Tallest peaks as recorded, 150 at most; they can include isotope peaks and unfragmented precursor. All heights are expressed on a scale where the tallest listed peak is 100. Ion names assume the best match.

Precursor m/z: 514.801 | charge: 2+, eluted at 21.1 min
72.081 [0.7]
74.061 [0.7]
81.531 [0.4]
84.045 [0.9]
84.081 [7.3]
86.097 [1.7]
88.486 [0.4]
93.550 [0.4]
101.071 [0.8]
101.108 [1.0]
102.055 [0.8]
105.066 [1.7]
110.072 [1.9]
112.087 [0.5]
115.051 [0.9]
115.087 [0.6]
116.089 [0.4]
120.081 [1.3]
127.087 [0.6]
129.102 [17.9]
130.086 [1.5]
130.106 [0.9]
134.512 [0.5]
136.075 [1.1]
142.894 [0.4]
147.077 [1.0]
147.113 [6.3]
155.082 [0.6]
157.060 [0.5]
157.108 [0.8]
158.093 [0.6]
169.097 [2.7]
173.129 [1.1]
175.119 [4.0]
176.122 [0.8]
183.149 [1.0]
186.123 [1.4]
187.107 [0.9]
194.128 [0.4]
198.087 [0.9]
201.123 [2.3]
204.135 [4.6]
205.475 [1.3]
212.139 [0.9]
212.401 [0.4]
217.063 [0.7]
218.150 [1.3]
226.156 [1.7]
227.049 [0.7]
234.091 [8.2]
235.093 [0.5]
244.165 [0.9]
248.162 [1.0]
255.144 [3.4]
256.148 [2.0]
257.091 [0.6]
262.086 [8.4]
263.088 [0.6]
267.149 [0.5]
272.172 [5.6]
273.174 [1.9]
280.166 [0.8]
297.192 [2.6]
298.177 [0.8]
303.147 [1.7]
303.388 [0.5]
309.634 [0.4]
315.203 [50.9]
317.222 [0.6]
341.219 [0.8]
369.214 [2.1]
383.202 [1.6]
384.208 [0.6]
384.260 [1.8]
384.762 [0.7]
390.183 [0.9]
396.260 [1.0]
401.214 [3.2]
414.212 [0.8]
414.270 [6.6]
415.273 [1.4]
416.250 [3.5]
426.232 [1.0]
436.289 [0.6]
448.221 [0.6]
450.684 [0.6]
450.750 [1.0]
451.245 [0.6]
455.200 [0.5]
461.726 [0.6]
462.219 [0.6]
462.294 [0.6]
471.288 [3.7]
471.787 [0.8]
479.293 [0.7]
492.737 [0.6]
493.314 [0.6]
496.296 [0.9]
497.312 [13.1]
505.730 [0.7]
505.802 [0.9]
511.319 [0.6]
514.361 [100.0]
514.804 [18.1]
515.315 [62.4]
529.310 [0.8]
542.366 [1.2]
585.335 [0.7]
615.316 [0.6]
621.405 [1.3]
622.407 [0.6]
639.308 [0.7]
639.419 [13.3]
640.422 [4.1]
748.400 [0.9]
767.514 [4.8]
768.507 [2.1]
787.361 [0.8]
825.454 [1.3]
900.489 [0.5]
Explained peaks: 84.081 [immonium K-NH3] | 86.097 [immonium L/I] | 101.108 [immonium K] | 129.102 [y1-H2O] | 130.086 [y1-NH3] | 130.106 [y1-H2O isotope] | 147.113 [y1] | 186.123 [y2-H2O] | 187.107 [y2-NH3] | 204.135 [y2] | 234.091 [a2] | 235.093 [a2 isotope] | 262.086 [b2] | 263.088 [b2 isotope] | 317.222 [y3] | 384.260 [y7^2] | 384.762 [y7^2 isotope] | 390.183 [b3] | 396.260 [y4-H2O] | 414.270 [y4] | 415.273 [y4 isotope] | 436.289 [internal PKPI] | 471.288 [y8^2] | 471.787 [y8^2 isotope] | 493.314 [internal PKPIG] | 514.804 [parent^2] | 542.366 [y5] | 639.419 [y6] | 640.422 [y6 isotope] | 767.514 [y7]
Best match: SC[Propionamide]KPKPIGK, 90%
Modifications: propionamide on C2
Calculated mass: 1027.5848 Da
Backbone bonds with an ion: 8 of 8
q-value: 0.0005
Source protein: C-1-tetrahydrofolate synthase, cytoplasmic (MTHFD1, P11586)
Location: 325-333
Protein's organism: Homo sapiens

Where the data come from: Sample species: Homo sapiens. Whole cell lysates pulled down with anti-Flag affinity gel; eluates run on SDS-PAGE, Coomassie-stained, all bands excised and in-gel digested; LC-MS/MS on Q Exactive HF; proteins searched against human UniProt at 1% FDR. Sample details: material: cells; extract: anti-Flag immunoprecipitation. The proteins had been digested by trypsin. The fragmentation method was HCD, and the measurements were made on Q Exactive HF.